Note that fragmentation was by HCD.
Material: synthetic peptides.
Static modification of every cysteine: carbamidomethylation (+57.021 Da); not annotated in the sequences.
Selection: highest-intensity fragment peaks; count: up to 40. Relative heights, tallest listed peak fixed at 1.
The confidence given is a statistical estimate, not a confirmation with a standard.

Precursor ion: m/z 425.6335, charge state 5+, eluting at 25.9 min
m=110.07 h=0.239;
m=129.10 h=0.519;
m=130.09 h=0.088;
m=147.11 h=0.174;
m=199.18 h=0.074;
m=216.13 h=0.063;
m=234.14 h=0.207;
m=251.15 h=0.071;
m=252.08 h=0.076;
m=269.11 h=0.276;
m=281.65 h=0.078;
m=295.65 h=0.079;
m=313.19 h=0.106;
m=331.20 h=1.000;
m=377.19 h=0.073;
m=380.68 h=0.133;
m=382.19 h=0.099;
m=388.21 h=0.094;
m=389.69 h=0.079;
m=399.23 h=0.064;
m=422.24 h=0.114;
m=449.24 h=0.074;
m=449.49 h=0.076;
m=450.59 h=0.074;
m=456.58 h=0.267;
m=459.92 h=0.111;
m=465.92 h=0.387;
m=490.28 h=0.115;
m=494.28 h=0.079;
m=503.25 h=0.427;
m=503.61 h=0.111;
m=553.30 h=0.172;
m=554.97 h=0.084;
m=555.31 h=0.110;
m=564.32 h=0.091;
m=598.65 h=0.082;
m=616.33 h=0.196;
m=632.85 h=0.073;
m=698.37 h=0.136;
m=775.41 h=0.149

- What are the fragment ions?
  110.07 -> immonium H; 129.10 -> y1-H2O; 130.09 -> y1-NH3; 147.11 -> y1; 216.13 -> y2-H2O; 234.14 -> y2; 251.15 -> int. HL; 269.11 -> b2; 295.65 -> b5++; 313.19 -> y3-H2O; 331.20 -> y3; 377.19 -> int. PAAH; 380.68 -> b7-H2O++; 382.19 -> b3; 389.69 -> b7++; 465.92 -> b13+++; 490.28 -> int. PAAHL; 503.25 -> y5; 503.61 -> b14+++; 553.30 -> y11++; 598.65 -> b17+++; 616.33 -> y6; 698.37 -> b13++

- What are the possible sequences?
  MHLAHSTLKPAAHLIGDPSK 99%